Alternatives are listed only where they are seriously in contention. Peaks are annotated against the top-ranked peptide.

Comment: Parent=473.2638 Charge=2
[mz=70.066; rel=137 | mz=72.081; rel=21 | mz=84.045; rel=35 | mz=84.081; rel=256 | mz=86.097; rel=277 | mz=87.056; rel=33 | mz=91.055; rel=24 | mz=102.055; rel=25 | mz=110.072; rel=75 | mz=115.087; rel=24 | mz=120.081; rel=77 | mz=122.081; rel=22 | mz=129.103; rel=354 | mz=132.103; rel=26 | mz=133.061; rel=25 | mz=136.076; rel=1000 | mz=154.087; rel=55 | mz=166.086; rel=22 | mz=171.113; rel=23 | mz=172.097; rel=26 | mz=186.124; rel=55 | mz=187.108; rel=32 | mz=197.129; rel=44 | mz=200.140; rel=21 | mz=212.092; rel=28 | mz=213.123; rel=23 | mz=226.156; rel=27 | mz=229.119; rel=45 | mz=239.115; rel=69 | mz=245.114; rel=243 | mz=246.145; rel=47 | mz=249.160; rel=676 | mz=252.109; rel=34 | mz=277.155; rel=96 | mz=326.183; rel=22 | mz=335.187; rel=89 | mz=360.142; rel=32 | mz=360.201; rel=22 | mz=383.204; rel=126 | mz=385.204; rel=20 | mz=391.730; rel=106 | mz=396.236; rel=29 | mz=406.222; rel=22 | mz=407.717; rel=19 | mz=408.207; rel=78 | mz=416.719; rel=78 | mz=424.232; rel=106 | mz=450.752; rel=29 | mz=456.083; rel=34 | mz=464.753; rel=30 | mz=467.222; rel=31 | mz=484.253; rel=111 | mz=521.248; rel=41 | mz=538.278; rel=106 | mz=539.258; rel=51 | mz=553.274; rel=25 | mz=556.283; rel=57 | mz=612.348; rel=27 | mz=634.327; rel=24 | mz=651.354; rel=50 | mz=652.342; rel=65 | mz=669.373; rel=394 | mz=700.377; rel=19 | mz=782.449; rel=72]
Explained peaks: 84.081 imm. K-NH3 | 86.097 imm. L/I | 87.056 imm. N | 110.072 imm. H | 132.103 y1 | 136.076 imm. Y | 171.113 internal-LG | 186.124 internal-GK | 229.119 y2-NH3 | 239.115 internal-TH | 246.145 y2 | 249.160 a2 | 252.109 internal-HN | 277.155 b2 | 326.183 y6-H2O++ | 335.187 y6++ | 383.204 y3 | 391.730 y7++ | 407.717 b7++ | 424.232 internal-GKTH | 464.753 p-NH3++ | 467.222 y4-NH3 | 484.253 y4 | 612.348 y5 | 651.354 y6-H2O | 652.342 y6-NH3 | 669.373 y6 | 700.377 b6 | 782.449 y7
Top candidate: YLGKTHNL [very strong, 99%]
PTMs: none
Formula: C43H68N12O12
Theoretical neutral mass: 944.5080 Da
Bonds covered: 7 of 7
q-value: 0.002
Protein match: Transformation/transcription domain-associated protein (TRRAP, Q9Y4A5)
Protein's organism: Homo sapiens
Order taken from the database: none

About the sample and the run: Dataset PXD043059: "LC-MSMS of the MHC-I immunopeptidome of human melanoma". Taxonomy: Homo sapiens. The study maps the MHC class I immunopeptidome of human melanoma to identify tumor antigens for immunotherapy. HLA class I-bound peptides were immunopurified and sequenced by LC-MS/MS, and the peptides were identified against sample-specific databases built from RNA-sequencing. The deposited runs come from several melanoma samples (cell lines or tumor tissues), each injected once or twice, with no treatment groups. Experimental condition: extract: MHC class I immunoprecipitated peptides. Prep note: protease digestion skipped. Measurements were performed with orbitrap as the instrument.